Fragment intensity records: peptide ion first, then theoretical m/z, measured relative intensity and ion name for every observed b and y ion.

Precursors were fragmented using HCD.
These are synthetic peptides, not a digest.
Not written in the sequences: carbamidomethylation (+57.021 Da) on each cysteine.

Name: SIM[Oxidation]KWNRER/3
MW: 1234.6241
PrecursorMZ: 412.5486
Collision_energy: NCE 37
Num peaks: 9
175.119 999 y(1)
201.123 130 b(2)
287.656 29 y(4)++
304.162 80 y(2)
380.696 266 y(5)++
444.744 398 y(6)++
518.261 140 y(7)++
574.306 74 y(4)
760.385 86 y(5)

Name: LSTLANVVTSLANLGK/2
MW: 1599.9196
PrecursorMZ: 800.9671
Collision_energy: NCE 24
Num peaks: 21
147.113 43 y(1)
201.123 45 b(2)
204.134 164 y(2)
302.171 91 b(3)
317.218 99 y(3)
415.255 62 b(4)
431.261 130 y(4)
486.292 137 b(5)
502.298 131 y(5)
600.335 56 b(6)
615.382 90 y(6)
699.404 255 b(7)
700.909 78 y(14)++
702.414 163 y(7)
744.425 109 y(15)++
798.472 94 b(8)
803.462 480 y(8)
902.531 999 y(9)
1001.599 190 y(10)
1115.642 551 y(11)
1186.679 351 y(12)

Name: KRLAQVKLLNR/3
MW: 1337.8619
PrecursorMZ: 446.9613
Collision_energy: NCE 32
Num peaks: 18
175.119 248 y(1)
235.166 13 b(4)++
285.203 28 b(2)
289.162 82 y(2)
299.195 24 b(5)++
322.216 76 y(5)++
348.729 27 b(6)++
402.246 412 y(3)
412.777 105 b(7)++
469.319 166 b(8)++
469.325 166 b(4)
515.330 999 y(4)
527.840 17 y(9)++
597.383 330 b(5)
643.425 440 y(5)
696.452 288 b(6)
742.493 80 y(6)
824.547 40 b(7)

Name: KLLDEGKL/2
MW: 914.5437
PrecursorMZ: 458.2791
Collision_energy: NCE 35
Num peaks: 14
132.102 279 y(1)
242.186 207 b(2)
260.197 360 y(2)
317.218 498 y(3)
355.270 213 b(3)
392.732 30 b(7)++
446.261 420 y(4)
470.297 259 b(4)
561.288 492 y(5)
599.340 131 b(5)
656.361 425 b(6)
674.372 999 y(6)
784.456 208 b(7)
787.456 566 y(7)

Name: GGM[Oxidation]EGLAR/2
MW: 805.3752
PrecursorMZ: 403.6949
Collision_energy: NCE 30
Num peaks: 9
115.050 71 b(2)
175.119 549 y(1)
246.156 265 y(2)
262.086 169 b(3)
346.673 109 y(6)++
359.240 134 y(3)
416.262 901 y(4)
545.304 999 y(5)
692.340 65 y(6)

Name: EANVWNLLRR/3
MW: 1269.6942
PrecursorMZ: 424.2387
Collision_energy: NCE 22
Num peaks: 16
166.114 3 y(2)++
175.119 8 y(1)
201.087 13 b(2)
222.656 9 y(3)++
279.198 25 y(4)++
315.130 6 b(3)
331.220 1 y(2)
336.219 268 y(5)++
414.198 2 b(4)
429.259 999 y(6)++
444.304 2 y(3)
478.793 182 y(7)++
535.815 235 y(8)++
557.388 1 y(4)
571.333 35 y(9)++
671.431 1 y(5)

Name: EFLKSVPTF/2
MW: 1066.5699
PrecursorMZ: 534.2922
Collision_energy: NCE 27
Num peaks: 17
166.086 999 y(1)
267.134 284 y(2)
277.118 222 b(2)
364.187 849 y(3)
390.202 40 b(3)
401.229 26 b(7)++
451.753 18 b(8)++
463.255 21 y(4)
518.297 21 b(4)
550.287 7 y(5)
605.329 34 b(5)
678.382 184 y(6)
704.398 270 b(6)
791.466 283 y(7)
801.451 37 b(7)
902.498 190 b(8)
938.535 18 y(8)

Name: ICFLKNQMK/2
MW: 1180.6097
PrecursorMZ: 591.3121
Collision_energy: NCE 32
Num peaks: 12
147.113 922 y(1)
274.122 466 b(2)
278.153 80 y(2)
421.190 245 b(3)
454.755 126 y(7)++
520.255 295 y(4)
534.770 999 y(8)++
648.350 310 y(5)
761.434 292 y(6)
904.471 95 b(7)
908.502 743 y(7)
1068.533 185 y(8)

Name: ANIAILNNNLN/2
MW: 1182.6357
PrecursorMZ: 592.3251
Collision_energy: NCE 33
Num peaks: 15
133.061 999 y(1)
186.087 904 b(2)
246.145 146 y(2)
299.171 911 b(3)
360.188 38 y(3)
370.208 833 b(4)
474.231 32 y(4)
483.293 332 b(5)
588.274 57 y(5)
596.377 90 b(6)
701.358 111 y(6)
710.420 23 b(7)
814.442 23 y(7)
824.462 81 b(8)
938.505 94 b(9)

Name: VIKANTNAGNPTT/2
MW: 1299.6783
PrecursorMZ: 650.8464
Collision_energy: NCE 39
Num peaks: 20
120.066 92 y(1)
213.160 223 b(2)
221.113 398 y(2)
318.166 999 y(3)
341.255 47 b(3)
371.216 48 b(7)++
406.735 30 b(8)++
412.292 207 b(4)
432.209 21 y(4)
435.246 8 b(9)++
492.267 12 b(10)++
526.335 71 b(5)
601.312 11 y(12)++
627.382 48 b(6)
741.425 41 b(7)
812.462 34 b(8)
869.484 45 b(9)
889.401 4 y(9)
983.527 181 b(10)
1088.533 17 y(11)

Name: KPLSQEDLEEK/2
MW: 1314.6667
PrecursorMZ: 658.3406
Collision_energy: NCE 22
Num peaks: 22
147.113 193 y(1)
226.155 184 b(2)
276.155 511 y(2)
339.239 87 b(3)
405.198 51 y(3)
426.271 34 b(4)
518.282 375 y(4)
520.767 21 b(9)++
554.330 31 b(5)
585.288 88 b(10)++
594.293 999 y(10)++
633.309 84 y(5)
683.372 73 b(6)
762.352 40 y(6)
798.399 352 b(7)
890.410 48 y(7)
911.483 80 b(8)
977.442 171 y(8)
1040.526 502 b(9)
1090.526 231 y(9)
1169.568 236 b(10)
1187.579 407 y(10)